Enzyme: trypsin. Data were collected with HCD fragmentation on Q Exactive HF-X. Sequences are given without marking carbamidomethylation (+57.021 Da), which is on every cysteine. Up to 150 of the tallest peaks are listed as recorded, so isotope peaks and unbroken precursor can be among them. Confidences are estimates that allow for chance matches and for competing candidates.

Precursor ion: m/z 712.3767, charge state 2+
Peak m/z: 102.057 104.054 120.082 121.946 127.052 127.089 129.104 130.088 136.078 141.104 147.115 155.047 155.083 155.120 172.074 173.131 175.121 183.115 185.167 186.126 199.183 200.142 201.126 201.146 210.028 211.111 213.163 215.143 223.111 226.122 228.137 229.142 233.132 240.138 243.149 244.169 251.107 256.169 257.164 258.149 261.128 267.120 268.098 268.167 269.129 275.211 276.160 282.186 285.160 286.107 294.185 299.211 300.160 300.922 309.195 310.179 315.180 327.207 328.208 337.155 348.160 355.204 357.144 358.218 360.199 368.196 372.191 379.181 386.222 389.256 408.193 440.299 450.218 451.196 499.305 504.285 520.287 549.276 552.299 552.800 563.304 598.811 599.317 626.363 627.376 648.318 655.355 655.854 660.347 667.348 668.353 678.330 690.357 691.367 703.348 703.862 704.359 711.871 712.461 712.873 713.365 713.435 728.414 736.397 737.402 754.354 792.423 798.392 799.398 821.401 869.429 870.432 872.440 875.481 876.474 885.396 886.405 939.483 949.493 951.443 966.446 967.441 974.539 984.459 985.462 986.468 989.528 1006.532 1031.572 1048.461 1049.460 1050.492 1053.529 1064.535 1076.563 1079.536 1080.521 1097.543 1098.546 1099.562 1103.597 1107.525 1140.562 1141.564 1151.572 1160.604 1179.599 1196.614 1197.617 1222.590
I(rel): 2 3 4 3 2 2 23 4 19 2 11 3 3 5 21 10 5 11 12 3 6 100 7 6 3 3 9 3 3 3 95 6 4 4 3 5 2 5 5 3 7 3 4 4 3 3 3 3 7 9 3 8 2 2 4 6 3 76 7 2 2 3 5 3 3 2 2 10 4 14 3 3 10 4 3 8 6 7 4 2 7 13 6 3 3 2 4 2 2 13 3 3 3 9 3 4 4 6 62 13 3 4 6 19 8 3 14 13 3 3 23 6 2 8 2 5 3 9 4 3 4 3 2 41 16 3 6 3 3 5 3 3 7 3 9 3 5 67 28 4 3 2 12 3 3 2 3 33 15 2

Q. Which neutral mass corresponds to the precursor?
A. In daltons, 1422.739, from (m/z − 1.00728) × 2.

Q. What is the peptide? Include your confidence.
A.
#1 NLVLDAMYDNKK, 99%

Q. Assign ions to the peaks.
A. y1 147.115 | y2 275.211 | y3 389.256 | y4 504.285 | y5 667.348 | y6 798.392 | y7 869.429 | y8 984.459 | y9 1097.543 | y9 2+ 549.276 | y10 1196.614 | y10 2+ 598.811 | y11 2+ 655.355 | b2 228.137 | b3 327.207 | b6 626.363 | y1-H2O 129.104 | y1-NH3 130.088 | y8-H2O 966.446 | y9-H2O 1079.536 | y9-NH3 1080.521 | b2-NH3 211.111 | b3-H2O 309.195 | b3-NH3 310.179 | a2 200.142 | a3 299.211 | precursor-NH3 2+ 703.862 | int(LV-CO) 185.167 | int(LV) 213.163 | int(NK) 243.149 | int(LDA) 300.160 | immonium M 104.054 | immonium Y 136.078 | a2 13C 201.146 | b2 13C 229.142 | b3 13C 328.208 | y10 2+ 13C 599.317 | y11 2+ 13C 655.854 | y5 13C 668.353 | precursor-NH3 2+ 13C 704.359 | y6 13C 799.398 | y7 13C 870.432 | y8-H2O 13C 967.441 | y8 13C 985.462 | y8 13C2 986.468 | y9 13C 1098.546 | y10 13C 1197.617
Looks chimeric with: GNISNFTQLAGM(+15.99)R/2 at m/z 712.86, with b2 172.074 | y1 175.121 | b3 285.160 | b4 372.191 | y3 379.181 | y4 450.218 | y5 563.304 | y6 691.367 | y8 939.483 | y9 1053.529 | y10 1140.562